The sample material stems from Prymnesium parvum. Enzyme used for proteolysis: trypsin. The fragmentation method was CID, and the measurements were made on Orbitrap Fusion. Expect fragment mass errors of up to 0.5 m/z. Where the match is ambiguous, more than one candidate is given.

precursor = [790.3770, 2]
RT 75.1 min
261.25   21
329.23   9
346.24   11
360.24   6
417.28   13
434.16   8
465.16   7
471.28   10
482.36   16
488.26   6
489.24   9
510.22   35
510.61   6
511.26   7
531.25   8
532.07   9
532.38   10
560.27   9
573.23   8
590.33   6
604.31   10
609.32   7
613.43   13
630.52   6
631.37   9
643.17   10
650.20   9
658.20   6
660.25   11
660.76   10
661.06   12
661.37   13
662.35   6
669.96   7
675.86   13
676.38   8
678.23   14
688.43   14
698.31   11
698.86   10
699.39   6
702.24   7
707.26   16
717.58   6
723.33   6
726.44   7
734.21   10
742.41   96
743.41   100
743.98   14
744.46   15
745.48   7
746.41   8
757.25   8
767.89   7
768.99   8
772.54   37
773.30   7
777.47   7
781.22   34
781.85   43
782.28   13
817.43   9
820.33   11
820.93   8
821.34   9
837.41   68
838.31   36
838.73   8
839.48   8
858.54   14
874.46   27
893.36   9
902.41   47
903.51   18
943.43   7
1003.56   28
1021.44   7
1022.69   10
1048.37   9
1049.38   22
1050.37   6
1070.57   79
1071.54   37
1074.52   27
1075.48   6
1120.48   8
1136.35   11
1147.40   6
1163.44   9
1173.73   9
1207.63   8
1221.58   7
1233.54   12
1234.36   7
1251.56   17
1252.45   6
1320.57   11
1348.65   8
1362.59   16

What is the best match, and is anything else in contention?
LAGMHPDDPWLEAK, 99%

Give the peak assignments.
mz,ion
329.23,y3-H2O
482.36,a5
510.22,b5
590.33,b6-NH3
604.31,y10(2+)
669.96,y11(2+)
698.31,y12(2+)
726.44,y6-NH3
743.41,y6
781.85,precursor-H2O(2+)
837.41,b8
838.31,b8 M+1
858.54,y7
1070.57,y9
1071.54,y9 M+1
1120.48,b10
1207.63,y10
1233.54,b11
1234.36,b11 M+1
1362.59,b12

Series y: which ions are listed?
y6, y7, y9, y10, y11 and y12.

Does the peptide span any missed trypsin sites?
None.

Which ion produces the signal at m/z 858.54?
The ion y7 accounts for m/z 858.54: the last 7 residues (DPWLEAK), charge 1+.